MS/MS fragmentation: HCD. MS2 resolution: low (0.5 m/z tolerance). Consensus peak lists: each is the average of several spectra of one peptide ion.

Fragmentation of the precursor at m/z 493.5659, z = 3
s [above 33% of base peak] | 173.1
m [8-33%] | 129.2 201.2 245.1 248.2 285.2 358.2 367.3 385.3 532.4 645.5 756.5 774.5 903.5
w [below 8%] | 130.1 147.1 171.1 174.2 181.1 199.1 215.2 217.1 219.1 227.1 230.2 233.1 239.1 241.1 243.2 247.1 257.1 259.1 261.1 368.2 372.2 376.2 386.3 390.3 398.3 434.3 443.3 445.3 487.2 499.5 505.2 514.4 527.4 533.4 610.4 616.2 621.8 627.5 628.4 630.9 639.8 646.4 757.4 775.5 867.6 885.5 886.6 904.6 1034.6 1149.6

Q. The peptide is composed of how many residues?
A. Peptide length = 12 residues.

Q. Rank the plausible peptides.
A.
- SLEDMEELFHTK (0.99)

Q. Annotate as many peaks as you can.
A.
ion	m/z
y1-H2O	129.2
y1	147.1
a2	173.1
b2	201.2
y2-H2O	230.2
y2	248.2
y3-H2O	367.3
y3-H2O isotope	368.2
y3	385.3
y3 isotope	386.3
b4	445.3
y4-H2O	514.4
y4	532.4
y4 isotope	533.4
y5-H2O	627.5
y5-NH3	628.4
y10^2+	639.8
y5	645.5
y5 isotope	646.4
y6-H2O	756.5
y6	774.5
y6 isotope	775.5
y7-H2O	885.5
y7-H2O isotope	886.6
y7	903.5
y7 isotope	904.6
y8	1034.6
y9	1149.6

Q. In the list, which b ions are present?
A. b2 and b4.

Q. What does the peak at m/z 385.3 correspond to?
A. You are looking at y3 at m/z 385.3, which corresponds to the last 3 residues (HTK), charge 1+.

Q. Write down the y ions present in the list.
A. y1, y2, y3, y4, y5, y6, y7, y8, y9 and y10.